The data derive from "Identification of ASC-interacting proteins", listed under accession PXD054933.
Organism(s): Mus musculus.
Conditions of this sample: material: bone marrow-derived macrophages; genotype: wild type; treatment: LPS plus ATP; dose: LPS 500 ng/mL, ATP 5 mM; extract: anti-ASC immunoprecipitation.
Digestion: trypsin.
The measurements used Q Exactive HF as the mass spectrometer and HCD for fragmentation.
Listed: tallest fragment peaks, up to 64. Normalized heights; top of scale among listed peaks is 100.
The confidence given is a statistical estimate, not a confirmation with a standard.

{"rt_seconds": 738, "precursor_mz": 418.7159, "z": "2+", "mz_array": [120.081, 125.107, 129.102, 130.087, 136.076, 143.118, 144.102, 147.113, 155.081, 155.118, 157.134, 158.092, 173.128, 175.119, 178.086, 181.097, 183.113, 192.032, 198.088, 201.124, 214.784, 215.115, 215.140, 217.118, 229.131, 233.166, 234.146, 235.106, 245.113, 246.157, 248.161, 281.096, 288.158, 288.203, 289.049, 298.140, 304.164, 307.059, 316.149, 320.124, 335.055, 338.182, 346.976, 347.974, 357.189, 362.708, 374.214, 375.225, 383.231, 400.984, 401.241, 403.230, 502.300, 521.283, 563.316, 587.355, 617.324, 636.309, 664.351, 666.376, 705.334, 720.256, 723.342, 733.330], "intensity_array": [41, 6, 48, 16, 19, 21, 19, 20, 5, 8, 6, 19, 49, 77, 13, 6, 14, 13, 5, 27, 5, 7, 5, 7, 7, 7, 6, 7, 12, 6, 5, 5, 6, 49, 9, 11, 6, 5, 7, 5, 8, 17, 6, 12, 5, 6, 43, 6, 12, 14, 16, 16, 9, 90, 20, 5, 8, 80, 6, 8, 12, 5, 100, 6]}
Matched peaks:
mz,ion
175.119,y1
246.157,y2
374.214,y4
521.283,y5
636.309,y6
723.342,y7
201.124,b2
316.149,b3
158.092,y1-NH3
229.131,y2-NH3
357.189,y4-NH3
705.334,y7-H2O
183.113,b2-H2O
298.140,b3-H2O
173.128,a2
288.158,a3
320.124,internal DFG
120.081,imm. F
Candidates, best first:
* LSDFGAAR [confident, 99%]
Mods: none
Chemical formula: C36H57N11O12
Monoisotopic mass: 835.4188 Da
Share of listed intensity explained: 53%
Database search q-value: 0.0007
Source protein: Inhibitor of nuclear factor kappa-B kinase subunit epsilon (Ikbke, Q9R0T8)
Position in protein: 155-162
Measured neutral mass: 835.417 Da